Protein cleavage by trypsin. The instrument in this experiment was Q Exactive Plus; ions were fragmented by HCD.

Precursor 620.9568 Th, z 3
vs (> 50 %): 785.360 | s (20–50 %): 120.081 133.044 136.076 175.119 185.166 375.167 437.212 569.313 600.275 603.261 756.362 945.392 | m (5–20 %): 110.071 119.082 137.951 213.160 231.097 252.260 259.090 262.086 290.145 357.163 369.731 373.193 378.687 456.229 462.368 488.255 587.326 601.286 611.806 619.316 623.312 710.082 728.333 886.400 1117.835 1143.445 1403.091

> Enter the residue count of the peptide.
Its length is 15 residues.

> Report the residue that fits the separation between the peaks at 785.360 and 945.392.
They sit 160.032 apart, and that matches cysteine (C) with carbamidomethylation (residue mass 160.031).

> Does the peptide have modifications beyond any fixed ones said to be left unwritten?
Yes. Mods: carbamidomethylation on C3 and carbamidomethylation on C9.

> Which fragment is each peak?
175.119 = y1+ +R | 290.145 = y2+ +D | 437.212 = y3+ +F | 600.275 = y4+ +Y | 728.333 = y5+ +Q | 785.360 = y6+ +G | 945.392 = y7+ +C(cam) | 213.160 = b2+ +LV | 373.193 = b3+ +C(cam) | 587.326 = b5+ +TI | 1143.445 = y9-H2O+ | 456.229 = b4-H2O+ | 569.313 = b5-H2O+ | 185.166 = a2+ | 262.086 = int. C(cam)T | 488.255 = int. C(cam)TIL | 120.081 = imm(F) | 133.044 = imm(C(cam)) | 136.076 = imm(Y)

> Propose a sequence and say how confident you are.
LVC(cam)TILDTC(cam)GQYFDR
Probability: 99%

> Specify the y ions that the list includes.
y1, y2, y3, y4, y5, y6 and y7.

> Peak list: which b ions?
b2, b3 and b5.

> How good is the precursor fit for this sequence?
-3.2 ppm, based on a calculated m/z of 620.9588.